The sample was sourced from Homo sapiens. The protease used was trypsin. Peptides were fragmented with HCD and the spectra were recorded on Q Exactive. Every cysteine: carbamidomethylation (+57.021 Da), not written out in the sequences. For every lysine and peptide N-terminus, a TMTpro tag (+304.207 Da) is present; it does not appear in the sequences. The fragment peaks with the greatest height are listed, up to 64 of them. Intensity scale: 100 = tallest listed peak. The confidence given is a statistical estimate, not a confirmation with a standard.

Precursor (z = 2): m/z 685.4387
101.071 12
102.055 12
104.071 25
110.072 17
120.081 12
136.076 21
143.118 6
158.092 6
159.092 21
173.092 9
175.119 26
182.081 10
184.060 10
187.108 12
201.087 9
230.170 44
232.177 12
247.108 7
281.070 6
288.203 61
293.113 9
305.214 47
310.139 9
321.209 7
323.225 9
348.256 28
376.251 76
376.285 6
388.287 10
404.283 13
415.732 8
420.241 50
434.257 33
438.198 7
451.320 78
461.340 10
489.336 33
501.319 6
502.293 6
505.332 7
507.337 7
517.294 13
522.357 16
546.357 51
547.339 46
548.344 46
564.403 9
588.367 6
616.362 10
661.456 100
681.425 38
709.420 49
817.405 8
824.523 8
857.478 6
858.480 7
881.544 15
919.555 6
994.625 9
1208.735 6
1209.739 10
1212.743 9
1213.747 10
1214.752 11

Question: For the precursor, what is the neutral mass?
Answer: From (m/z − 1.00728) × 2 we get 1368.863 Da.

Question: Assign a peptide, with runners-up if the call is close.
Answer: AIGYPLK [very high, 99%]

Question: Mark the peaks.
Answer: {"451.320": "y1", "564.403": "y2", "661.456": "y3", "824.523": "y4", "881.544": "y5", "994.625": "y6", "376.251": "b1", "489.336": "b2", "546.357": "b3", "709.420": "b4", "919.555": "b6", "348.256": "a1", "461.340": "a2", "681.425": "a4", "136.076": "Y immonium", "305.214": "cleaved tag"}